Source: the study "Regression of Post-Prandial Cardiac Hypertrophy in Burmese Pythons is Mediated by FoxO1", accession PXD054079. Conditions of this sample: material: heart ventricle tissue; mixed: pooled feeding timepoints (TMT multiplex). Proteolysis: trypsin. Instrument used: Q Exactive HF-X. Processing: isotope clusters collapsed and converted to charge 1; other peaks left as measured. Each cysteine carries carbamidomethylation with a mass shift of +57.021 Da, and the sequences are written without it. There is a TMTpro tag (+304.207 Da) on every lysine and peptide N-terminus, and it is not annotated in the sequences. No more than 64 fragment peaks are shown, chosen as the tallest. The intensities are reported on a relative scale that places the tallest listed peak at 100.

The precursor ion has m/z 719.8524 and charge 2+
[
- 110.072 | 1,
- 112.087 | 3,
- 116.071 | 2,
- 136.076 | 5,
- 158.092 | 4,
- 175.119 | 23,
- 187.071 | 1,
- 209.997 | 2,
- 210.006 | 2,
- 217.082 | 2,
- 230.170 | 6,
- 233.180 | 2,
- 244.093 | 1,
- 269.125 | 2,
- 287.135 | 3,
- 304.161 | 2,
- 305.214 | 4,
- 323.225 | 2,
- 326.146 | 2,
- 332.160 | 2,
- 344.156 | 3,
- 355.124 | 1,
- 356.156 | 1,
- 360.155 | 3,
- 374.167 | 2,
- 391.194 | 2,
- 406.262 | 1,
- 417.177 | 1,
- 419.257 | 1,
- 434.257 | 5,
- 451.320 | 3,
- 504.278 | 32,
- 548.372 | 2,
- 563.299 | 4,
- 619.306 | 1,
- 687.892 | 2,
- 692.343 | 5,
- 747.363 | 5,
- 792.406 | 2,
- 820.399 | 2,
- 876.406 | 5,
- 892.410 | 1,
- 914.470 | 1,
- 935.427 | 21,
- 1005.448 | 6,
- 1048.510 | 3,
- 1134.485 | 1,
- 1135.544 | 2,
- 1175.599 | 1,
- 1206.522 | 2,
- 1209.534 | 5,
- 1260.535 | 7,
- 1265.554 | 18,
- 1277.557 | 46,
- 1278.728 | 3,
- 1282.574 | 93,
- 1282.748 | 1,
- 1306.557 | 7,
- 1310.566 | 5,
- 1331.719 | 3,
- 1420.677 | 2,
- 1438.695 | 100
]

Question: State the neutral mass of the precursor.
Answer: The m/z less the proton mass (1.00728), all multiplied by 2, is 1437.690 Da.

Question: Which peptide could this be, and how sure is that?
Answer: EEEQDLSER, secure

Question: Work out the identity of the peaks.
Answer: 112.087 imm(R-NH3) | 158.092 y1-NH3 | 175.119 y1 | 287.135 y2-NH3 | 304.161 y2 | 305.214 tag ion | 374.167 y3-NH3 | 391.194 y3 | 406.262 a1 | 434.257 b1 | 504.278 y4 | 563.299 b2 | 619.306 y5 | 692.343 b3 | 747.363 y6 | 792.406 a4 | 820.399 b4 | 876.406 y7 | 935.427 b5 | 1005.448 y8 | 1048.510 b6 | 1135.544 b7 | 1438.695 prec

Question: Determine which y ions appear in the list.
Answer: y1, y2, y3, y4, y5, y6, y7 and y8.